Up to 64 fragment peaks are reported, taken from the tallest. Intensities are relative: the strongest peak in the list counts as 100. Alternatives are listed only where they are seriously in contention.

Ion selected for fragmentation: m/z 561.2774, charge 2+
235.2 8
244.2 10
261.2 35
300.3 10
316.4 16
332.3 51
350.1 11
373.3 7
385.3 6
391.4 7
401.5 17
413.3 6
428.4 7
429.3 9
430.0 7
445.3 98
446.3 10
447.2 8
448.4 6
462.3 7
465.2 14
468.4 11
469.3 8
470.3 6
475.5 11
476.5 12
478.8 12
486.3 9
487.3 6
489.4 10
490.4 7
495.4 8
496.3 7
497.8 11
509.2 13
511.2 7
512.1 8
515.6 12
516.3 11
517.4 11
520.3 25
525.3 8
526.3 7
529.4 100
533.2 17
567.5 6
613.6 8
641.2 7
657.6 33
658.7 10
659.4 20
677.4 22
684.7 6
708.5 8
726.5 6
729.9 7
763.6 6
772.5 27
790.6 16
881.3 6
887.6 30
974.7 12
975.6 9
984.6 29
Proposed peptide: M[Oxidation]SDDLVLANK
Certainty: 99%
PTMs: oxidation on M1
Chemical formula: C46H80N12O18S
Calculated monoisotopic mass: 1120.5434 Da
Bond coverage: 7 of 9
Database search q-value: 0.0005
Measured neutral mass: 1120.540 Da
Residues the ladder does not order: L5-V6, N9-K10
Annotated peaks:
261.2  y2
332.3  y3
445.3  y4
657.6  y6
772.5  y7
887.6  y8
974.7  y9
235.2  b2
350.1  b3
465.2  b4
677.4  b6
790.6  b7
244.2  y2-NH3
428.4  y4-NH3
659.4  b6-H2O
446.3  y4 isotope
658.7  y6 isotope

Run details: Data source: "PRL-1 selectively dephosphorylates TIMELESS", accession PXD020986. Sample source (organism): Drosophila melanogaster. S2 cells transfected with kinases, tagged TIM/PER and PRL-1 or PRL-1 dsRNA; copper induction, MG132 and cycloheximide; immunoprecipitation, SDS-PAGE band excision, in-gel digestion; LTQ Orbitrap Elite phosphosite identification (Proteome Discoverer msf results). Sample conditions: strain: S2; material: cells, immunoprecipitated gel band. Proteins were digested with trypsin. Fragmentation by CID; spectra measured on LTQ Orbitrap Elite. Expect fragment mass errors of up to 0.5 m/z.